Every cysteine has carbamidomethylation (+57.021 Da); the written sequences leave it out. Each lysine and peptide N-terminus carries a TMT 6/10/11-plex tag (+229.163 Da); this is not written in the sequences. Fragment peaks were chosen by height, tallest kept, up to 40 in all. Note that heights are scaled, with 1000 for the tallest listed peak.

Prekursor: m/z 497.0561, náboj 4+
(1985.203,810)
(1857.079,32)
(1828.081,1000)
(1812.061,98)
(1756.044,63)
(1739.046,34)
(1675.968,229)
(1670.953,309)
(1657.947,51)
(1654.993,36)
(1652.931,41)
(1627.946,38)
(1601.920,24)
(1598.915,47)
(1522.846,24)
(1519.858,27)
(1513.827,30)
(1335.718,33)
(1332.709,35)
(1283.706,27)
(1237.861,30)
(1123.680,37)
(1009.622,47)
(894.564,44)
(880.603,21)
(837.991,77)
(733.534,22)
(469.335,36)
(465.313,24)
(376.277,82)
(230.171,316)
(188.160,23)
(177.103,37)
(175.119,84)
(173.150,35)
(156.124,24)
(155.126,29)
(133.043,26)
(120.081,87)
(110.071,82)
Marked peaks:
ion	m/z
precursor	1985.203
intact tag	230.171
imm(F)	120.081
y1	376.277
y7	1654.993
y4	1237.861
imm(C(cam))	133.043
y2	733.534
y3	880.603
Peptide call: TCQEKFKK, 0.90
Modified residues: only the fixed ones; Elemental formula: C78[13C]16H157N17[15N]4O22S; Share of listed intensity explained: 34%; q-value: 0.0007; Protein match: OCIA domain-containing protein 1 (OCIAD1, Q9NX40); Position in protein: 97-104; Precursor neutral mass: 1984.195 Da

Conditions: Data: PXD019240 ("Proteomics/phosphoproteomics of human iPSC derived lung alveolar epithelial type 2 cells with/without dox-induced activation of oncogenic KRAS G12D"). Sample organism: Homo sapiens. For digestion, trypsin was used. Measured on Q Exactive HF-X. Peaks come from MaxQuant's processed lists, in which most multiply charged fragments are given as 1+.